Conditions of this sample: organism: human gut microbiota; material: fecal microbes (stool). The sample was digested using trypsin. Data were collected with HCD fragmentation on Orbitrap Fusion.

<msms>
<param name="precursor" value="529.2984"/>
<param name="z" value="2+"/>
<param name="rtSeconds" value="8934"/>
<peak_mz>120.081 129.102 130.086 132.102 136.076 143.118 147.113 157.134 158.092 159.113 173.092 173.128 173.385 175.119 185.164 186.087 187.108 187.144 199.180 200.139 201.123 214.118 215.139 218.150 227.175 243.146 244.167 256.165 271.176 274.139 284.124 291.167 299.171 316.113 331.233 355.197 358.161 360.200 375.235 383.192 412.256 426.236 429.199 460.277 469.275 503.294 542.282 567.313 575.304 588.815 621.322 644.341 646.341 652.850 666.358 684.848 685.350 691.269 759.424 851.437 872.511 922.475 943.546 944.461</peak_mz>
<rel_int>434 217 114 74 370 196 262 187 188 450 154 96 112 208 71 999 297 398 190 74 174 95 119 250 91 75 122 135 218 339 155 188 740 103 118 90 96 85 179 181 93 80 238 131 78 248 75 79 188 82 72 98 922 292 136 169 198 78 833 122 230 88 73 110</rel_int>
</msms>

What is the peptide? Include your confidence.
* [+43.0058]-AALIADEIAK (90%)

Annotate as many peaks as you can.
129.102 y1-H2O | 130.086 y1-NH3 | 147.113 y1 | 158.092 a2 | 186.087 b2 | 199.180 LI-CO internal | 200.139 y2-H2O | 201.123 y2-NH3 | 218.150 y2 | 227.175 LI internal | 271.176 a3 | 299.171 b3 | 316.113 ADE internal | 331.233 y3 | 358.161 DEI internal | 412.256 b4 | 429.199 IADE internal | 460.277 y4 | 575.304 y5 | 646.341 y6 | 759.424 y7 | 872.511 y8 | 943.546 y9

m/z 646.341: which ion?
That's y6 at m/z 646.341, in other words the last 6 residues (ADEIAK), charge 1+.

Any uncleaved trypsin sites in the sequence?
It has none.

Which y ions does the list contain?
y1, y2, y3, y4, y5, y6, y7, y8 and y9.

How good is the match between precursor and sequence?
The computed m/z is 529.2980; the error is therefore +0.7 ppm.